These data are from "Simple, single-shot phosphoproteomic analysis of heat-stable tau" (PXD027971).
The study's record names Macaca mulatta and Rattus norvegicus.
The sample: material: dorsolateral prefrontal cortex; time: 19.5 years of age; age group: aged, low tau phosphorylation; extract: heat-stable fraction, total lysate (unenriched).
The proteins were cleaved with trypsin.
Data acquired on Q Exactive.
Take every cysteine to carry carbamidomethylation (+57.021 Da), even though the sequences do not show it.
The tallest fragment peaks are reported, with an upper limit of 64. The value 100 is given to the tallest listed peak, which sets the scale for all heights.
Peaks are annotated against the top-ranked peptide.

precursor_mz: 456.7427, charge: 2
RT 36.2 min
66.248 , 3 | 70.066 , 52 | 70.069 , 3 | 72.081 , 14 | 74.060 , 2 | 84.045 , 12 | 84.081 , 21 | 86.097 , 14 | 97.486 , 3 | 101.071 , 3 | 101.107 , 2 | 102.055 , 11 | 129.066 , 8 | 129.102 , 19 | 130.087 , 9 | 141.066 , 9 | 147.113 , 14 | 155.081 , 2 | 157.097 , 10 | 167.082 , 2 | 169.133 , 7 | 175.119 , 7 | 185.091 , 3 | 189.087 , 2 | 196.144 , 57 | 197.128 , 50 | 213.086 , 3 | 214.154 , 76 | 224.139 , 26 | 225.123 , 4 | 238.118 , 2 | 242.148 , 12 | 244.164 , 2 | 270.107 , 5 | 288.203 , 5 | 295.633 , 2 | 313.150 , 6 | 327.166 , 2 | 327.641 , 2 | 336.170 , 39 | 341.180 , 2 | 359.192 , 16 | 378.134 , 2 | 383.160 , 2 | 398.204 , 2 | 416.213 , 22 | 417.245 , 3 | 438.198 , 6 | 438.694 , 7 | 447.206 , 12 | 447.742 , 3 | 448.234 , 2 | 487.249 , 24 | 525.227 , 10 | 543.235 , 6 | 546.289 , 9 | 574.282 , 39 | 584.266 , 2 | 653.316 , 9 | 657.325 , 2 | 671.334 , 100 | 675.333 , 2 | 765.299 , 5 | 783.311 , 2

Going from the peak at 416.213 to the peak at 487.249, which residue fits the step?
Difference 71.036, in line with alanine (A) (residue mass 71.037).

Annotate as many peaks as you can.
ion	m/z
y1 +K	147.113
y3 +PD	359.192
y4 +G	416.213
y5 +A	487.249
y6 +S	574.282
y7 +P	671.334
y7++	336.170
b2 +QL	242.148
y1-H2O	129.102
y1-NH3	130.087
y3-H2O	341.180
y4-H2O	398.204
y7-H2O++	327.166
b2-H2O	224.139
b2-NH3	225.123
a1	101.071
a2	214.154
internal-AG	129.066
internal-GP	155.081
internal-PS-CO	157.097
internal-PS-H2O	167.082
internal-PS	185.091
internal-PD	213.086
internal-GPD	270.107
internal-PSAG	313.150
internal-PSAGPD	525.227
imm. P	70.066
imm. Q-NH3	84.045
imm. K-NH3	84.081
imm. L/I	86.097
imm. K	101.107

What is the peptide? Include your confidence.
* QLPSAGPDK | 99%